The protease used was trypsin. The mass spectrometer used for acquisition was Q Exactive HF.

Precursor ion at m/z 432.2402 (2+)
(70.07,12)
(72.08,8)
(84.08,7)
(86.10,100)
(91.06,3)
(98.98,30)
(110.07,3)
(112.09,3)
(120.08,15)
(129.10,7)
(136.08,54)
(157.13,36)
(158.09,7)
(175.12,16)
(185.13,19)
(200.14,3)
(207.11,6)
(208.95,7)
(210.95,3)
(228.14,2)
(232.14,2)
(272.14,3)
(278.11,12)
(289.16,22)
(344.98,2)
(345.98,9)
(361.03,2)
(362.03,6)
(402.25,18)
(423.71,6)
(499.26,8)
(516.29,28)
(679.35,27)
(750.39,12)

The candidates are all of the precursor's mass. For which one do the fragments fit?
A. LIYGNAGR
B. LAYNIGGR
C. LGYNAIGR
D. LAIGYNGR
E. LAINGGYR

B
In terms of matched b and y ions, the counts are 3 for A, 8 for B, 3 for C, 5 for D and 4 for E.

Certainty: confident, 99%
What each peak is: 175.12 = y_1; 232.14 = y_2; 289.16 = y_3; 402.25 = y_4; 516.29 = y_5; 679.35 = y_6; 750.39 = y_7; 185.13 = b_2; 158.09 = y_1-NH3; 272.14 = y_3-NH3; 499.26 = y_5-NH3; 157.13 = a_2; 200.14 = NI-CO internal; 228.14 = NI internal; 278.11 = YN internal; 86.10 = imm(L/I); 112.09 = imm(R-NH3); 136.08 = imm(Y)